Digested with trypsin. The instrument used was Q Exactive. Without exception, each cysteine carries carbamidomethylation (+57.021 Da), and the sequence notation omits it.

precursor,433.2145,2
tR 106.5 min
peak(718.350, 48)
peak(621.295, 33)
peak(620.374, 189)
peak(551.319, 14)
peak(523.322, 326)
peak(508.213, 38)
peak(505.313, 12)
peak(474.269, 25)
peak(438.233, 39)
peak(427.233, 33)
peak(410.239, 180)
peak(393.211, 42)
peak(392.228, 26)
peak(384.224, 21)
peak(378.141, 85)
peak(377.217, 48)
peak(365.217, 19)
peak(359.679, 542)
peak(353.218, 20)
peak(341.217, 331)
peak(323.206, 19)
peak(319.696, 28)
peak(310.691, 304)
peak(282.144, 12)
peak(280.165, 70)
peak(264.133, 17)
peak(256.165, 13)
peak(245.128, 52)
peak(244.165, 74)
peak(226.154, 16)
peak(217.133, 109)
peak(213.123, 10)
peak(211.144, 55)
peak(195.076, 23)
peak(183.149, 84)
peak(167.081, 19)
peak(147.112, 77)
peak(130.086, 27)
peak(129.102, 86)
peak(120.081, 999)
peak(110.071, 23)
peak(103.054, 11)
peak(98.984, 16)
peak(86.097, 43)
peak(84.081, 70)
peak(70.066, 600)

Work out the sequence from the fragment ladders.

The precursor has m/z 433.2145 and charge 2+, which gives a neutral mass of 864.414 Da.

The y ladder begins at 19.018 (water plus a proton) and is read from the C-terminus:
y1 147.112: +128.094 = K
y2 244.165: +97.053 = P
y3 341.217: +97.052 = P
y4 508.213: +166.996 = S(+79.97)
y5 621.295: +113.082 = L/I
y6 718.350: +97.055 = P
How far from the last y ion to MH+? 147.07 = F

It matches FPLS[Phospho]PPK, which is 864.415 Da by calculation. These steps cannot tell L from I.

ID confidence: high
Assigned peaks:
- 70.07: immonium P
- 84.08: immonium K-NH3
- 86.10: immonium L/I
- 120.08: immonium F
- 129.10: y(1)-H2O
- 130.09: y(1)-NH3
- 147.11: y(1)
- 183.15: PL-CO internal
- 211.14: PL internal
- 217.13: a(2)
- 226.15: y(2)-H2O
- 244.17: y(2)
- 245.13: b(2)
- 310.69: y(6)-H3PO4(2+)
- 323.21: y(3)-H2O
- 341.22: y(3)
- 359.68: y(6)(2+)
- 378.14: PLS[Phospho] internal
- 384.22: parent-H3PO4(2+)
- 410.24: y(4)-H3PO4
- 427.23: b(4)-H3PO4
- 508.21: y(4)
- 523.32: y(5)-H3PO4
- 620.37: y(6)-H3PO4
- 621.30: y(5)
- 718.35: y(6)